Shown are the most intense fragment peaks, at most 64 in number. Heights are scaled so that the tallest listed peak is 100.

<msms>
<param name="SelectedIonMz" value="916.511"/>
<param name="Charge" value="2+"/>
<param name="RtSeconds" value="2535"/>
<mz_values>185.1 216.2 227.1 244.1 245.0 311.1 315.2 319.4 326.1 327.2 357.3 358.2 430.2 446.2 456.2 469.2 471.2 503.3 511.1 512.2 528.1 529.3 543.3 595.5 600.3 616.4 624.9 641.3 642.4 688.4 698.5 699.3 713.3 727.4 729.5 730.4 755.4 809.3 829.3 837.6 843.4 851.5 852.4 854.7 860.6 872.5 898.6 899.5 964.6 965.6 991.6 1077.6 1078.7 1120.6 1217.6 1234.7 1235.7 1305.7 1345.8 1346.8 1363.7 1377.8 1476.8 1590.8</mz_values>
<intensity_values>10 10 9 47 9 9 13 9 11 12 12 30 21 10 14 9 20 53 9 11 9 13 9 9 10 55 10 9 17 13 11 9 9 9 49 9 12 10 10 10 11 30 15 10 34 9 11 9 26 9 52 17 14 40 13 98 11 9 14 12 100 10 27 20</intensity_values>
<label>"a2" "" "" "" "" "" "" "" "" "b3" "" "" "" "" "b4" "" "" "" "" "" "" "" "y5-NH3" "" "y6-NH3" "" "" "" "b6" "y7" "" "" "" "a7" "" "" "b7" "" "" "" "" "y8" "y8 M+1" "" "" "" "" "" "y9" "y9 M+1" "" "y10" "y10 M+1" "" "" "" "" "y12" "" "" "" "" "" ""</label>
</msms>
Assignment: IVNEADIIIYAGSLVNK, probability 99%
Chemical formula: C83H138N20O26 | Explained intensity: 19% | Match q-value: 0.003 | Order not shown by the fragments: I1-N3, A11-K17

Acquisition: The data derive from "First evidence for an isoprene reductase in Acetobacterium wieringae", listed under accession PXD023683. The sample was digested using trypsin. The spectra come from Orbitrap Fusion Lumos, and fragmentation was by HCD. Fragments were measured at unit resolution, so match them within 0.5 m/z.